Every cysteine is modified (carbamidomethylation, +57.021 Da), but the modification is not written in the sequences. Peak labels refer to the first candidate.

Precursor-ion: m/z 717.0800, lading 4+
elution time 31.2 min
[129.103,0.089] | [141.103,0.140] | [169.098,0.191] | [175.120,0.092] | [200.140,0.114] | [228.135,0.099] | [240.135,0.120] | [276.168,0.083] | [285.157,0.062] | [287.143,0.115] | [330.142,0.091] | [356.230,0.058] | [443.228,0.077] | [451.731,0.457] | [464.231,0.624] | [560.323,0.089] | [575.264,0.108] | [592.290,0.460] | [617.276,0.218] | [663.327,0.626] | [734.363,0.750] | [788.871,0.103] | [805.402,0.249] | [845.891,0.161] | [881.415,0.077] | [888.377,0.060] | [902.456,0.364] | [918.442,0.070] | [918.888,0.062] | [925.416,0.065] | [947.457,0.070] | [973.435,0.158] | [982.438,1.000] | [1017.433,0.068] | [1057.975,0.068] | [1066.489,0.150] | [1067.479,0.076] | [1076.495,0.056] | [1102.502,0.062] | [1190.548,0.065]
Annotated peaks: {"y1 +R": 175.120, "y2 +T": 276.168, "y4 +GM": 464.231, "y5 +Q": 592.290, "y6 +A": 663.327, "y7 +A": 734.363, "y8 +A": 805.402, "y9 +P": 902.456, "y9++": 451.731, "b3 +KNL": 356.230, "b5 +GF": 560.323, "b10": 947.457, "b12 +EN": 1190.548, "b15++ +KEE": 788.871, "b17++ +GG": 845.891, "b18++ +A": 881.415, "b20++ +SD": 982.438, "b22++ +PA": 1066.489, "y5-NH3": 575.264, "b20-H2O++": 973.435, "b22-NH3++": 1057.975, "internal PA-CO": 141.103, "internal PA": 169.098, "internal NL-CO": 200.140, "internal NL": 228.135, "internal PAA": 240.135, "internal NLG": 285.157}
Best hit: KNLGFGGGSEENKEEGGASDPAAAQGMTR
Confidence: fairly confident, 90%
Other contenders: none
Molecular formula: C116H185N37O46S; Error: -3.0 ppm; Matched intensity: 85%; Source protein: Complexin-4 (CPLX4, Q7Z7G2); Taxon: Homo sapiens; Neutral mass: 2864.291 Da

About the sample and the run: Sample species: Homo sapiens. Fragmentation type: HCD.